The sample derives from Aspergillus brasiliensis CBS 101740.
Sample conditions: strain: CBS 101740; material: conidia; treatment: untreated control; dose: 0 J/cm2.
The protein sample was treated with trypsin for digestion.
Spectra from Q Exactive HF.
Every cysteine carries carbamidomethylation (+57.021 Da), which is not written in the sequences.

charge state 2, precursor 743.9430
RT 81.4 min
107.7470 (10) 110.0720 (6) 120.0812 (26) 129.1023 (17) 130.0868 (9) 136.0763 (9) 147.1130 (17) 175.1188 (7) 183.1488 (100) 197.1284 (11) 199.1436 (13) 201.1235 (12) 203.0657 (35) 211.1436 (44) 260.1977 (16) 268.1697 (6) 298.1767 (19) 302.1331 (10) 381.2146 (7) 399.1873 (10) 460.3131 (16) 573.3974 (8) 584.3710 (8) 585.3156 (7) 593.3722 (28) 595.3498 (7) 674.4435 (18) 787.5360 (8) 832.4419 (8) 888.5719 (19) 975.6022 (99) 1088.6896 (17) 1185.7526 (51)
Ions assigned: y1-H2O = 129.10, y1-NH3 = 130.09, y1 = 147.11, PI-CO internal = 183.15, VP internal = 197.13, IS internal = 201.12, b2 = 203.07, PI internal = 211.14, y2 = 260.20, PIS internal = 298.18, b3 = 302.13, b4 = 399.19, y4 = 460.31, y5 = 573.40, y11-H2O++ = 584.37, y11++ = 593.37, y6 = 674.44, y7 = 787.54, y8 = 888.57, y9 = 975.60, y10 = 1088.69, y11 = 1185.75
Best match: SDVPISTLTLSILK
Confidence: secure
Elemental formula: C67H119N15O22; Theoretical neutral mass: 1485.8654 Da; Precursor error: +4.1 ppm; Matched intensity: 85%; Backbone bonds with an ion: 11 of 13; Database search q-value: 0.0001; Protein: Nephrocystin 3-like N-terminal domain-containing protein (ASPBRDRAFT_162737, A0A1L9U5M6); Protein positions: 317-330; Organism: Aspergillus brasiliensis; Residues the ladder does not order: S1-D2, S11-I12